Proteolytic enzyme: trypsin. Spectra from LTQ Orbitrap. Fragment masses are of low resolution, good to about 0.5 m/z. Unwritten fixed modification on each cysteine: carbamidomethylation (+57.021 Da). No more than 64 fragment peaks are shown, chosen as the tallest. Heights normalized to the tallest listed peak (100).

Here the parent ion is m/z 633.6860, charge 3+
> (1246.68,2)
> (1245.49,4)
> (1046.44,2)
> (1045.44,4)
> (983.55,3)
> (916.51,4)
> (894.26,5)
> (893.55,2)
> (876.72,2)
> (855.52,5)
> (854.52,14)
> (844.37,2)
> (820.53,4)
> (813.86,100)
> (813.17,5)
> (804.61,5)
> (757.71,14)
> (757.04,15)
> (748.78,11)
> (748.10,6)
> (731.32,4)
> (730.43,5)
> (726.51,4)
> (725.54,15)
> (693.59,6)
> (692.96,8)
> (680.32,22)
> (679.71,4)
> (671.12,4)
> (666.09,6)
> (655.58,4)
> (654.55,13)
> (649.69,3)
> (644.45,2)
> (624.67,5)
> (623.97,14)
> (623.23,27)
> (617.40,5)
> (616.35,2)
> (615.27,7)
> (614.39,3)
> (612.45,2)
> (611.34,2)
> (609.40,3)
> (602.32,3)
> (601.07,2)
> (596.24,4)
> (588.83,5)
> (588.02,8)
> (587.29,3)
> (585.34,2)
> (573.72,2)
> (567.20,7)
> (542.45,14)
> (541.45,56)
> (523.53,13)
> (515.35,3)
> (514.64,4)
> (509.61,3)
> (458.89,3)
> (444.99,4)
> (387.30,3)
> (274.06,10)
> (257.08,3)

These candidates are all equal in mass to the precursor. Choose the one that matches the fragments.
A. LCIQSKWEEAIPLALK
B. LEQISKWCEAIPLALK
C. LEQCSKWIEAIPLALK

A
b and y ions that find a matching peak: 26 for A, 14 for B and 13 for C.

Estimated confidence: very high, 99%
Marked peaks: b2 274.06 | b3 387.30 | b7++ 458.89 | b4 515.35 | b8++ 523.53 | y5 541.45 | y5 isotope 542.45 | b9++ 588.02 | b5 602.32 | b10++ 623.23 | y6 654.55 | y6 isotope 655.58 | b11++ 680.32 | y12++ 692.96 | y7 725.54 | y7 isotope 726.51 | b6 730.43 | y13++ 757.04 | y14++ 813.86 | b14++ 820.53 | y8 854.52 | y8 isotope 855.52 | y15++ 893.55 | b7 916.51 | y9 983.55